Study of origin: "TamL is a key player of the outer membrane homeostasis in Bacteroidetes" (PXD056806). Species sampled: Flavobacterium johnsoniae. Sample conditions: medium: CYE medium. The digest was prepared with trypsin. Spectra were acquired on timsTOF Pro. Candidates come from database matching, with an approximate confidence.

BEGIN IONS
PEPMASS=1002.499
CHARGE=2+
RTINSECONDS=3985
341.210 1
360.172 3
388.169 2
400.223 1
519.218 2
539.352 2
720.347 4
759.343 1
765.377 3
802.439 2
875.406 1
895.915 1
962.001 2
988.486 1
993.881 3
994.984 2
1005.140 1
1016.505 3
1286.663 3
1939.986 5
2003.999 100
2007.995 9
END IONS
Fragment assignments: a3 = 360.17, b3 = 388.17, b13(2+) = 765.38, b7 = 875.41, b8 = 988.49, y9 = 1016.51, prec = 2004.00
Match: C[+57.0215]NLMLDKIPTVPM[+15.9949]AQEK, high
Theoretical neutral mass: 2002.9890 Da; Intensity explained: 74%; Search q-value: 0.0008; Organism: Flavobacterium johnsoniae; Measured neutral mass: 2002.983 Da; Residues whose order the peaks leave open: C1-L3, M4-K7, P9-M13, A14-K17